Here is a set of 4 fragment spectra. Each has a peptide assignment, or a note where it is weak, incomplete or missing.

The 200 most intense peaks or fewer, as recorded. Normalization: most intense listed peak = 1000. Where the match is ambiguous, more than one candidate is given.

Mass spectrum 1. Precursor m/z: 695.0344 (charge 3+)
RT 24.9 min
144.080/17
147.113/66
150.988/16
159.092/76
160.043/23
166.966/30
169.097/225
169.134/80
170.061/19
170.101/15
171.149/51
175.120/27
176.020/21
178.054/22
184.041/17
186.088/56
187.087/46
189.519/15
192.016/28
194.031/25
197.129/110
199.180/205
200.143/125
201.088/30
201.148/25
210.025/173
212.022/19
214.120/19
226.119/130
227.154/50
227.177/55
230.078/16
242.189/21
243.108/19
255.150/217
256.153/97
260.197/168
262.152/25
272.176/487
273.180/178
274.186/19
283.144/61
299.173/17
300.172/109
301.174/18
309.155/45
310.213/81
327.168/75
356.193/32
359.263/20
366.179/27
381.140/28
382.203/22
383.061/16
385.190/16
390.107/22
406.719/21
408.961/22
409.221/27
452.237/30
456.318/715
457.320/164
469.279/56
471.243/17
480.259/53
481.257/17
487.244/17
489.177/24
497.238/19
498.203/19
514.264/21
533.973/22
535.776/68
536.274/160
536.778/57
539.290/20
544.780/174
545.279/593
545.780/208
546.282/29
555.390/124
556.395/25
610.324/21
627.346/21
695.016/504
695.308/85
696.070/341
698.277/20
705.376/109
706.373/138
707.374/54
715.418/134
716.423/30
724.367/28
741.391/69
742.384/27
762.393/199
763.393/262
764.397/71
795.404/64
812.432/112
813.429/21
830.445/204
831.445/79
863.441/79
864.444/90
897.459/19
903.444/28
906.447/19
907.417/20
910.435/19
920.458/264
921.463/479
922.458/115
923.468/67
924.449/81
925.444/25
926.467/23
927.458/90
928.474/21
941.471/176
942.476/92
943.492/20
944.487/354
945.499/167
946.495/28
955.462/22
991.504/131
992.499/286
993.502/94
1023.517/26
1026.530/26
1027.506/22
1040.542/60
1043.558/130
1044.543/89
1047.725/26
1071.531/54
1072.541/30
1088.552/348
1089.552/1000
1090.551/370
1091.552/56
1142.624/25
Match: LIGNASANAEVVNN[+0.9840]C[+57.0215]VPVLK [99%]
Fragment annotation: y1 147.113; a2 199.180; b2 227.177; y2-H2O 242.189; int GNA 243.108; y2 260.197; int PVL 310.213; int IGNA 356.193; y3 359.263; int NN[+0.9840]C[+57.0215] 390.107; y4 456.318; y4 M+1 457.320; b5 469.279; int VNN[+0.9840]C[+57.0215] 489.177; y5 555.390; y5 M+1 556.395; b7-NH3 610.324; b7 627.346; y6 715.418; y6 M+1 716.423; b8-NH3 724.367; b8 741.391; b9-NH3 795.404; b9 812.432; b9 M+1 813.429; y7 830.445; y7 M+1 831.445; y18-NH3^2+ 920.458; b10-NH3 924.449; b10-NH3 M+1 925.444; y8-NH3 927.458; b10 941.471; b10 M+1 942.476; y8 944.487; y8 M+1 945.499; y8 M+2 946.495; b11-NH3 1023.517; y9-NH3 1026.530; b11 1040.542; y9 1043.558; y10 1142.624

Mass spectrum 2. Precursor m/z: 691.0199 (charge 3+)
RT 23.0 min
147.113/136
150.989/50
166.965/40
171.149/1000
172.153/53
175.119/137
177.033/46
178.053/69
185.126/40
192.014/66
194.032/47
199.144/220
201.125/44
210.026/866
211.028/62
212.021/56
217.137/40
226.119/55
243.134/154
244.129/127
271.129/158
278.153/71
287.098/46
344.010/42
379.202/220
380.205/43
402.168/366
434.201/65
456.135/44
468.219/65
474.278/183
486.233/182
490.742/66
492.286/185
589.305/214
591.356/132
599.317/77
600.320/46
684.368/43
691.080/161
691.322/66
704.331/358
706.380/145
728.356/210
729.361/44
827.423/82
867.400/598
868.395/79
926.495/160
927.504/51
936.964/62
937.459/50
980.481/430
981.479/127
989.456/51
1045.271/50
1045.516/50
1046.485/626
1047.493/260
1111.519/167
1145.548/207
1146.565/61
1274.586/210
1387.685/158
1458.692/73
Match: VVGNDKALEVGN[-17.0265]ADDVLTMK [70%]
Fragment annotation: y1 147.113; a2 171.149; a2 M+1 172.153; b2 199.144; int LE 243.134; int DK 244.129; y2 278.153; int GND 287.098; y3 379.202; y3 M+1 380.205; y4-H2O 474.278; y9-H2O^2+ 486.233; y4 492.286; y5 591.356; b7 684.368; y6 706.380; b9 926.495; b9 M+1 927.504; y18^2+ 936.964; y18^2+ M+1 937.459; y9 989.456; y10 1046.485; y10 M+1 1047.493; y11 1145.548; y12 1274.586; y13 1387.685

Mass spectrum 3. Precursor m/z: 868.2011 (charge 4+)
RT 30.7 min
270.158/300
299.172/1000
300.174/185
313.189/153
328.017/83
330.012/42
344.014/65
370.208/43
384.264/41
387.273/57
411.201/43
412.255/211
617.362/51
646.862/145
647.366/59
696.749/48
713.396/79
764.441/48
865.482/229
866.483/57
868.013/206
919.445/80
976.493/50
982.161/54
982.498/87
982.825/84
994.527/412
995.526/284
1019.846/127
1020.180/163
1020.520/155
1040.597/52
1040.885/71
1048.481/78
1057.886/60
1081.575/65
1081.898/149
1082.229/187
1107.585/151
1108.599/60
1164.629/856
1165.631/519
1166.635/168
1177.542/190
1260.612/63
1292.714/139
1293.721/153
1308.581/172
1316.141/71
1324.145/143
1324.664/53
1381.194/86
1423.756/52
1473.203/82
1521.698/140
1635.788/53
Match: VQAIINALQESGRTYTANDMKGIETFTEVLR at M+1 [45%]; else VQAIINALQESGRTYTAN[+0.9840]DMKGIETFTEVLR [15%]; else VQAIINALQ[+0.9840]ESGRTYTANDMKGIETFTEVLR [15%]; else VQAIIN[+0.9840]ALQESGRTYTANDMKGIETFTEVLR [10%]
Fragment annotation, taking the likeliest candidate: b3 299.172; b3 M+1 300.174; int QAI 313.189; a4 384.264; y3 387.273; b4 412.255; y5 617.362; y11^2+ 646.862; y11^2+ M+1 647.366; y6 764.441; y7 865.482; y7 M+1 866.483; y8-H2O 976.493; y26^3+ 982.161; y26^3+ M+1 982.498; y26^3+ M+2 982.825; y8 994.527; y8 M+1 995.526; y27^3+ 1019.846; y27^3+ M+1 1020.180; y27^3+ M+2 1020.520; y9 1107.585; y10 1164.629; y10 M+1 1165.631; y10 M+2 1166.635; y11 1292.714; y11 M+1 1293.721; y12 1423.756; y14-NH3 1635.788

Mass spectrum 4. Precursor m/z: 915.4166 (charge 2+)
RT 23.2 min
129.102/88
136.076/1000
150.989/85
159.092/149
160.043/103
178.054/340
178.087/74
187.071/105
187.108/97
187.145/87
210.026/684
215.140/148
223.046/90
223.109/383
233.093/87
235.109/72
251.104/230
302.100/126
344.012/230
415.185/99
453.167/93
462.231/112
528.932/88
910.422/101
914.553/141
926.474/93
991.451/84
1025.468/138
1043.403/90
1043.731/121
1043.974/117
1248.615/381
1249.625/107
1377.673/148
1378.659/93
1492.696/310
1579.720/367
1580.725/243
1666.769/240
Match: YSSDEKVLGEDFSD[-18.0106]TR [10%]; else YSSDEKVLGED[-18.0106]FSDTR [5%]; else YSSDEKVLGEDFSDT[-18.0106]R [5%]; else YSSDEKVLGEDFS[-18.0106]DTR [5%]
These differ only in where the modification sits.
Fragment annotation, taking the likeliest candidate: immonium Y 136.076; int GE 187.071; a2 223.109; b2-H2O 233.093; int FS 235.109; b2 251.104; int GED 302.100; int LGED 415.185; b4 453.167; y11 1248.615; y11 M+1 1249.625; y12 1377.673; y13 1492.696; y14 1579.720; y14 M+1 1580.725; y15 1666.769

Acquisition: Enzyme used for proteolysis: trypsin. Instrument: Q Exactive HF; fragmentation: HCD.